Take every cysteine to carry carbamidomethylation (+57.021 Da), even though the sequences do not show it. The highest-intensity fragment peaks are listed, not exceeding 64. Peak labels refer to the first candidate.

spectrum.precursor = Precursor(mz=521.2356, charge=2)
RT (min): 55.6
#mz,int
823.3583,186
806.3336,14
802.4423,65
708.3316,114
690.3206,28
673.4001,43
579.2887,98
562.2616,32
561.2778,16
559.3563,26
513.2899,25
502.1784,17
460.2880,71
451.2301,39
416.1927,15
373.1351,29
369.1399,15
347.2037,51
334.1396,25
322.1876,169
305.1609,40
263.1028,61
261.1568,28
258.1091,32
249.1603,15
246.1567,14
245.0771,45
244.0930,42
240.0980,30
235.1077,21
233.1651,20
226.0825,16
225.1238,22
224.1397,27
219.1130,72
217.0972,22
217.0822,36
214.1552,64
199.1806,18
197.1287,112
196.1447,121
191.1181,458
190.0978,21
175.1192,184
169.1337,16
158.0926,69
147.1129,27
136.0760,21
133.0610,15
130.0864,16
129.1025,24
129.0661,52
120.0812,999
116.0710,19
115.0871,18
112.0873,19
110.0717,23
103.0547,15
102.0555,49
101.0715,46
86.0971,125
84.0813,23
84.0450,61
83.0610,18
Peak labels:
  175.12 y1 +R
  322.19 y2 +F
  451.23 y3 +E
  579.29 y4 +Q
  708.33 y5 +E
  823.36 y6 +D
  219.11 b2 +AF
  334.14 b3 +D
  158.09 y1-NH3
  305.16 y2-NH3
  561.28 y4-H2O
  562.26 y4-NH3
  690.32 y5-H2O
  806.33 y6-NH3
  191.12 a2
  217.08 internal DE-CO
  235.11 internal FD-CO
  240.10 internal EQ-H2O
  245.08 internal DE
  258.11 internal EQ
  263.10 internal FD
  373.14 internal DEQ
  502.18 internal DEQE
  84.05 immonium E-H2O
  101.07 immonium Q
  102.06 immonium E
  112.09 immonium R-NH3
  120.08 immonium F
Candidates:
1. AFDEQEFR	99%
Modified residues: none | Molecular formula: C46H64N12O16 | Precursor error: +0.3 ppm | Bonds covered: 6 of 7 | Source protein: Uncharacterized protein SAV1226 (SAV1226, Q99UP2) | Residues: 253-260 | Observed mass: 1040.457 Da | Order not shown by the fragments: A1-F2

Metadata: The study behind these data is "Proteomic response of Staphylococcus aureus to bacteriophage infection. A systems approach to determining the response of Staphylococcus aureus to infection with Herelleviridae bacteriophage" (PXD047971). The sample under study is from Staphylococcus aureus. Sample details: strain: SA191REV (sequence type 239); material: cells; medium: LB. The peptides result from digestion with trypsin. Analysis was carried out on Q Exactive HF.